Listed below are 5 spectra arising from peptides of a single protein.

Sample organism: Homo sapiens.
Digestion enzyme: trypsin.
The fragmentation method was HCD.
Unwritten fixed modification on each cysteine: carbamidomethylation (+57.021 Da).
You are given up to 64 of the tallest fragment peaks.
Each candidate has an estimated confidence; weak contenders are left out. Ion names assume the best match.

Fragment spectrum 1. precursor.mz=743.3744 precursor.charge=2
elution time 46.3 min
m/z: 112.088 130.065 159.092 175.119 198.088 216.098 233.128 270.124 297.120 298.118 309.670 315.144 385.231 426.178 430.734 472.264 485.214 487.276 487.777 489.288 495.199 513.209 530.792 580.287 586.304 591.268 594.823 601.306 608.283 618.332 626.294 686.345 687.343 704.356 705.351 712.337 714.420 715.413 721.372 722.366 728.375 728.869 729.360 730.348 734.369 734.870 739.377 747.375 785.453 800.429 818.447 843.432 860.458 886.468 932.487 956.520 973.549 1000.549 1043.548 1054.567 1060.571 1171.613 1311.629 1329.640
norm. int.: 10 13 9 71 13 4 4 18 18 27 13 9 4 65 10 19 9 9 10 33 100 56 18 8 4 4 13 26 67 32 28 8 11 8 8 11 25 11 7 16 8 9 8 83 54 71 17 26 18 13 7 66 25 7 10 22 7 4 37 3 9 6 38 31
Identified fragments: y1 (175.12) | y4 (489.29) | y5 (618.33) | y6 (747.38) | y7 (860.46) | y7^2+ (430.73) | y8 (973.55) | y8^2+ (487.28) | y9 (1060.57) | y9^2+ (530.79) | y10^2+ (594.82) | b2 (298.12) | b3 (426.18) | b4 (513.21) | b5 (626.29) | b6 (739.38) | b11 (1311.63) | y3-NH3 (385.23) | y4-NH3 (472.26) | y5-NH3 (601.31) | y6-H2O (729.36) | y6-NH3 (730.35) | y7-NH3 (843.43) | y8-NH3 (956.52) | y9-NH3 (1043.55) | y10-NH3 (1171.61) | y10-NH3^2+ (586.30) | b4-H2O (495.20) | b5-H2O (608.28) | b6-H2O (721.37) | a2 (270.12) | a4 (485.21) | precursor-H2O^2+ (734.37) | precursor-NH3^2+ (734.87) | int(QS-H2O) (198.09) | int(QS) (216.10) | int(WQ) (315.14) | R-NH3 immonium (112.09) | W immonium (159.09) | y8^2+ 13C (487.78)
Likeliest peptide: [-17.0265]-QWQSLIEESARR (0.99)

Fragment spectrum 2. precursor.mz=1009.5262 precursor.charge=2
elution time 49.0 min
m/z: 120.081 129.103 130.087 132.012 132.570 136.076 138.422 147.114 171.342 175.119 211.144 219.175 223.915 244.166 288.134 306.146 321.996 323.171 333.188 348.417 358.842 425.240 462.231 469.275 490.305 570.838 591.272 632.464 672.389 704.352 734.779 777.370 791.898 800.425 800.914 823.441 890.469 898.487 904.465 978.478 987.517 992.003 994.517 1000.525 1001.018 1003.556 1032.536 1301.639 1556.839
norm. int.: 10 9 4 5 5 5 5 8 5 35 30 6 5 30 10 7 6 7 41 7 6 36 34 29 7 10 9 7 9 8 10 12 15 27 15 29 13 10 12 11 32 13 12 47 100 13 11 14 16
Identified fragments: y1 (175.12) | y3 (333.19) | y4 (462.23) | y5 (591.27) | y6 (704.35) | y8 (904.47) | y9 (1032.54) | y13^2+ (800.43) | b3 (306.15) | b6 (672.39) | b13 (1556.84) | y13-NH3^2+ (791.90) | b3-H2O (288.13) | precursor-H2O^2+ (1000.53) | precursor-NH3^2+ (1001.02) | int(LP) (211.14) | F immonium (120.08)
Likeliest peptide: FTGLPRQWQSLIEESAR (0.99)

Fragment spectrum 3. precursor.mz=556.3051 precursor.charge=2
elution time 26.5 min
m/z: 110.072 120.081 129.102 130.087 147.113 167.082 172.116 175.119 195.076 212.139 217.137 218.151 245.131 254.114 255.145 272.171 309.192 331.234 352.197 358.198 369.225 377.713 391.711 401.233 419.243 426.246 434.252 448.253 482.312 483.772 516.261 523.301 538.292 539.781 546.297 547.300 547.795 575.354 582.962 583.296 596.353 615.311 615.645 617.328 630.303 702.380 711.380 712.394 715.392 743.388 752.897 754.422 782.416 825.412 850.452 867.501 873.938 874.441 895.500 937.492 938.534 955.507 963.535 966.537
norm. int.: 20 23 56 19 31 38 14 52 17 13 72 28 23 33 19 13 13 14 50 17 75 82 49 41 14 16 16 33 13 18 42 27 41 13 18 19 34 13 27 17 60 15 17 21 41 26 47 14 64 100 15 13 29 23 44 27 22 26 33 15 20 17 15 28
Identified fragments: y1 (175.12) | y2 (272.17) | y3 (369.23) | y4 (482.31) | y5 (596.35) | y6 (711.38) | b2 (245.13) | b3 (401.23) | b4 (516.26) | b5 (630.30) | b6 (743.39) | b8 (937.49) | y2-NH3 (255.15) | y3-NH3 (352.20) | y7-NH3 (850.45) | y8-NH3 (963.54) | a2 (217.14) | a6 (715.39) | precursor-H2O^2+ (547.30) | precursor-NH3^2+ (547.80)
Likeliest peptide: MIRDNLPPR (0.99)

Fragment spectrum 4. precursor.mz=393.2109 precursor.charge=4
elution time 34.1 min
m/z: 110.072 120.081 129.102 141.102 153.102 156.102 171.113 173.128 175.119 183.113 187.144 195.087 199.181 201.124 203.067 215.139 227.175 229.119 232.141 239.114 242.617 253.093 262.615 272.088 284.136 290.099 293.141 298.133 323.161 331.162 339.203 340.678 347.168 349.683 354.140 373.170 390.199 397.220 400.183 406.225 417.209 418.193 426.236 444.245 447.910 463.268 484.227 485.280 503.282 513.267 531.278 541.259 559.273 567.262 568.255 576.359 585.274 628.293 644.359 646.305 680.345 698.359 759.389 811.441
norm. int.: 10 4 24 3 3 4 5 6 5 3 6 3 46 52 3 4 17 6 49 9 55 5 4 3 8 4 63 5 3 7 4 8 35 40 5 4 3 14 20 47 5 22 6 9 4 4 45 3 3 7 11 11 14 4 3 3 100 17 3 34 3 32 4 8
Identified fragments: y1 (175.12) | y2 (232.14) | y3 (347.17) | y4 (484.23) | y4^2+ (242.62) | y5 (585.27) | y5^2+ (293.14) | y6 (698.36) | y6^2+ (349.68) | y7 (811.44) | y7^2+ (406.23) | y12^3+ (447.91) | b2 (229.12) | b4 (444.25) | b5 (559.27) | b6 (646.31) | b7 (759.39) | y5-H2O (567.26) | y5-H2O^2+ (284.14) | y6-H2O (680.35) | y6-H2O^2+ (340.68) | y7-H2O^2+ (397.22) | b3-H2O (339.20) | b4-H2O (426.24) | b5-H2O (541.26) | b6-H2O (628.29) | a2 (201.12) | a5 (531.28) | int(LT-CO) (187.14) | int(IL-CO) (199.18) | int(SD) (203.07) | int(LT) (215.14) | int(IL) (227.18) | int(TH) (239.11) | int(HD) (253.09) | int(SDS-H2O) (272.09) | int(SDS) (290.10) | int(KSD) (331.16) | int(THD) (354.14) | int(KSDS) (418.19) | H immonium (110.07)
Likeliest peptide: DIKSDSILLTHDGR (0.99)

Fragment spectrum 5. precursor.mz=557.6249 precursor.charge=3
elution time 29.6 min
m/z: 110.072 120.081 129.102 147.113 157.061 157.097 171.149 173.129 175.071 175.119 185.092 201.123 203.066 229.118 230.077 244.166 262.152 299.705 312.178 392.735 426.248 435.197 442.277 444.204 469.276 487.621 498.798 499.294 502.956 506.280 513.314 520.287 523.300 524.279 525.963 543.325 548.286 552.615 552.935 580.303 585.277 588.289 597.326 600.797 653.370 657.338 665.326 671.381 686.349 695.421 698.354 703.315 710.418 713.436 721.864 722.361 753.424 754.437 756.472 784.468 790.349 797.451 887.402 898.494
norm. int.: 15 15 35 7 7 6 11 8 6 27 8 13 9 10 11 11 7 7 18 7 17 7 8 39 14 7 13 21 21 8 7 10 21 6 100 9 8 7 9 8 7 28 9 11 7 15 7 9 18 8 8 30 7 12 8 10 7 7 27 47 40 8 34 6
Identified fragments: y1 (175.12) | y2 (312.18) | y4 (588.29) | y5 (703.32) | y6 (790.35) | y7 (887.40) | y7^2+ (444.20) | b4 (513.31) | b6 (713.44) | b7 (784.47) | b7^2+ (392.74) | y7-H2O^2+ (435.20) | b6-H2O (695.42) | a7 (756.47) | H immonium (110.07) | F immonium (120.08)
Likeliest peptide: KRVEISAPSN[+0.9840]FEHR (0.99)

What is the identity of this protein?
Serine/threonine-protein kinase PAK 4 (PAK4, O96013).

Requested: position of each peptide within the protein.
KRVEISAPSNFEHR (7-20), FTGLPRQWQSLIEESAR (32-48), QWQSLIEESARR (38-49), DIKSDSILLTHDGR (440-453), MIRDNLPPR (526-534).

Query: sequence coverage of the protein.
They account for 55 of the protein's 591 residues (9%).